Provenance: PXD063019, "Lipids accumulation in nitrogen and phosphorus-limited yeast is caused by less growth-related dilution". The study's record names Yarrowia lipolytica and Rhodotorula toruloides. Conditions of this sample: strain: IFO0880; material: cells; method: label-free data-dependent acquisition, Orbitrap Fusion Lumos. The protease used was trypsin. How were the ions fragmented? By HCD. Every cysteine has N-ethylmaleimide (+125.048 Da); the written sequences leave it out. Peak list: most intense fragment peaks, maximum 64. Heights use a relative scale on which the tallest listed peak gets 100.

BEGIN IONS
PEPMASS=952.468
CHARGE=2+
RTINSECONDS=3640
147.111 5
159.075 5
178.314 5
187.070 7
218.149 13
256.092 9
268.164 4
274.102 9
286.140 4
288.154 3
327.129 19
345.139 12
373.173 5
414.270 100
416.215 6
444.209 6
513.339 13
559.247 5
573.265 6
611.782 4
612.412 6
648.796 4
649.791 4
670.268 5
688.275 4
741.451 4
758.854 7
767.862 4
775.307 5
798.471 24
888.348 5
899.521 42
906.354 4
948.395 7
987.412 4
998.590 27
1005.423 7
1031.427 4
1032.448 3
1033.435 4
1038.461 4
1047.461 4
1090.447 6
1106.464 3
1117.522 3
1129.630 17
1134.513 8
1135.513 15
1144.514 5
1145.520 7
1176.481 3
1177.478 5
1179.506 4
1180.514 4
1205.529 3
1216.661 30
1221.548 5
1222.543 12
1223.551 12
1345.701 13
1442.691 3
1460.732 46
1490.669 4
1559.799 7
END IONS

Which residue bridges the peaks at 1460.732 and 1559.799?
The observed gap, 99.067, agrees with the residue mass of valine (V), 99.068.

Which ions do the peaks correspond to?
* 147.111 = y1
* 218.149 = y2
* 414.270 = y4
* 513.339 = y5
* 612.412 = y6
* 741.451 = y7
* 798.471 = y8
* 899.521 = y9
* 998.590 = y10
* 1129.630 = y11
* 1216.661 = y12
* 1345.701 = y13
* 1460.732 = y14
* 1559.799 = y15
* 187.070 = b2
* 274.102 = b3
* 345.139 = b4
* 444.209 = b5
* 688.275 = b7
* 775.307 = b8
* 906.354 = b9
* 1005.423 = b10
* 1106.464 = b11
* 1490.669 = b15
* 256.092 = b3-H2O
* 327.129 = b4-H2O
* 670.268 = b7-H2O
* 888.348 = b9-H2O
* 987.412 = b10-H2O
* 159.075 = a2
* 416.215 = a5
* 268.164 = internal PVA
* 286.140 = internal AVD
* 373.173 = internal SAVD

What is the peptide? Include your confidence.
GESAVDESMVTGEVVPVAK
Probability: 99%

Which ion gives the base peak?
The ion y4 accounts for m/z 414.270: the last 4 residues (PVAK), charge 1+.

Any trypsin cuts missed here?
There are none.

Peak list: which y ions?
y1, y2, y4, y5, y6, y7, y8, y9, y10, y11, y12, y13, y14 and y15.

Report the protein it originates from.
P-type Cu(+) transporter (FGENESH: predicted gene_7.222, A0A0K3CLA1, Rhodotorula toruloides), residues 408 to 426 (other genes whose proteins hold it: 2).